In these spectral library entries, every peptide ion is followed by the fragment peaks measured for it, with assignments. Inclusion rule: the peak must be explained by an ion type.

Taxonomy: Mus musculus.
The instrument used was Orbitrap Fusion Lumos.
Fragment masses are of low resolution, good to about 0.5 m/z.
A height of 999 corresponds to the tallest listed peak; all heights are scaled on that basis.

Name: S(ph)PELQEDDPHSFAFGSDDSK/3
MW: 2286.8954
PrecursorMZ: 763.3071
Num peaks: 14
129.06 443 y1-H2O
147.11 340 y1
167.13 244 b2-H3PO4
175.17 271 y3^2+
234.21 511 y2
296.15 999 b3-H3PO4
349.15 222 y3
394.13 240 b3
590.26 417 y6-H2O or y11-H2O^2+
599.44 240 y11^2+
608.30 314 y6
648.13 383 y12^2+
755.34 320 y7
1060.55 317 y10
Conf.: 0.99